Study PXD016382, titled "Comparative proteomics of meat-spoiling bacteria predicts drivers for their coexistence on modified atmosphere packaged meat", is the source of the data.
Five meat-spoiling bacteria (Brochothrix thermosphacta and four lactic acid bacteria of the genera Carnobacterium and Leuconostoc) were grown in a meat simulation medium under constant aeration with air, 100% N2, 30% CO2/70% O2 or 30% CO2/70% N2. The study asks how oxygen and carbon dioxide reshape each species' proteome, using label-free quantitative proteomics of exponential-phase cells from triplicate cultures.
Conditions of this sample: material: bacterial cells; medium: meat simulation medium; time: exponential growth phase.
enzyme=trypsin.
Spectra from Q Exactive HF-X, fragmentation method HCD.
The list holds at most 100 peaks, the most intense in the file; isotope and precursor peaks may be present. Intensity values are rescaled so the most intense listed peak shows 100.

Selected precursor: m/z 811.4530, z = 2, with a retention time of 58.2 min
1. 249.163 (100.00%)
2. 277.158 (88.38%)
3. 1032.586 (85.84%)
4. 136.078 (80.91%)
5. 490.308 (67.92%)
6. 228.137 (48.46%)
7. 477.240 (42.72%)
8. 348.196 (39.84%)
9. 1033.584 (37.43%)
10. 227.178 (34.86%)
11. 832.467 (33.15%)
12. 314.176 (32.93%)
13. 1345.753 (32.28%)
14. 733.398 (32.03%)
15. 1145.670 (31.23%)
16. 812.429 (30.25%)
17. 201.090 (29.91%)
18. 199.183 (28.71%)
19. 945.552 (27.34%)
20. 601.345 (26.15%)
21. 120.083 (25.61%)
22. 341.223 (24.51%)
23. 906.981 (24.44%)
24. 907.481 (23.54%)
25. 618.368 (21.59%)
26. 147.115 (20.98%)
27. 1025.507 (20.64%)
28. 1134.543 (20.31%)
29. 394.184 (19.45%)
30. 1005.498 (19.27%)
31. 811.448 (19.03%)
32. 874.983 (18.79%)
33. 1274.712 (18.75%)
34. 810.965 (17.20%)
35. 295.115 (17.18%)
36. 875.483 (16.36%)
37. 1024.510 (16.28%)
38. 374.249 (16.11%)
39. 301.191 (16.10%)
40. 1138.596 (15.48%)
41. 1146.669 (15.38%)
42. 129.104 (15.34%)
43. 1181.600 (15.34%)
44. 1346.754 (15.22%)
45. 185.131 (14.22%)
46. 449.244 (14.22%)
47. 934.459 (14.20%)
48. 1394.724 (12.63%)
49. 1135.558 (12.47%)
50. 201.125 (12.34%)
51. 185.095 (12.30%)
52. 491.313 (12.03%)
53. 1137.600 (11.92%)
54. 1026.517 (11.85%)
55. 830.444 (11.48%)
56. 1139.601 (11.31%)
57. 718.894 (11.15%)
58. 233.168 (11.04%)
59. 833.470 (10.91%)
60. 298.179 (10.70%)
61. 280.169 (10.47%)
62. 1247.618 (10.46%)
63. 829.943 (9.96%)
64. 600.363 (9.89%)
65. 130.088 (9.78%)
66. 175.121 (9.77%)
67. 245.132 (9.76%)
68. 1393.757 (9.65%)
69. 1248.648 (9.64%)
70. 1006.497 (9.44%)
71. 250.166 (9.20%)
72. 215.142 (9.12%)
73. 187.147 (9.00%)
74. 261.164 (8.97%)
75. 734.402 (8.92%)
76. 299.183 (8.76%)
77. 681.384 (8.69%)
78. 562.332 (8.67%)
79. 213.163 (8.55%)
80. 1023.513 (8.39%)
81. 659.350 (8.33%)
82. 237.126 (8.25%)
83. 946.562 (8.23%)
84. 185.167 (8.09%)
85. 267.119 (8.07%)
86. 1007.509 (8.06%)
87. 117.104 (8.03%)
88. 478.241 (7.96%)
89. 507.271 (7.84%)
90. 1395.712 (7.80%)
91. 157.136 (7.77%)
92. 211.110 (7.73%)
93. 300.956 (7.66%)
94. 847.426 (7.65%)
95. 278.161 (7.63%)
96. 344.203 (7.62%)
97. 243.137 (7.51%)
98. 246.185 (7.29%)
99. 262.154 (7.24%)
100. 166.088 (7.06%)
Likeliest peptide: YLAEISLVDQPFVK
Probability: 0.99
Calculated monoisotopic mass: 1620.8763 Da
Precursor error: +9.3 ppm
Intensity explained: 58%
Bonds covered: 11 of 13
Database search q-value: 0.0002
Protein match: Elongation factor Ts (tsf, A0AAW9JZS4)
Location: 234-247
Neutral mass: 1620.891 Da
Order not fixed by the main ion series: Y1-L2, P11-F12
Annotated peaks: 120.083: Imm-F, 129.104: y1-H2O, 130.088: y1-NH3, 136.078: Imm-Y, 147.115: y1, 157.136: internal LA-CO, 185.131: internal LA, 185.167: internal LV-CO, 201.090: internal AE, 201.125: internal IS, 213.163: internal LV, 215.142: internal EI-CO, 243.137: internal EI, 245.132: internal PF, 246.185: y2, 249.163: a2, 250.166: a2 iso1, 277.158: b2, 278.161: b2 iso1, 314.176: internal LAE, 344.203: internal PFV, 348.196: b3, 449.244: a4, 477.240: b4, 478.241: b4 iso1, 490.308: y4, 491.313: y4 iso1, 601.345: y5-NH3, 618.368: y5, 659.350: b6-H2O, 733.398: y6, 734.402: y6 iso1, 832.467: y7, 833.470: y7 iso1, 945.552: y8, 946.562: y8 iso1, 1032.586: y9, 1033.584: y9 iso1, 1145.670: y10, 1146.669: y10 iso1, 1274.712: y11, 1345.753: y12, 1346.754: y12 iso1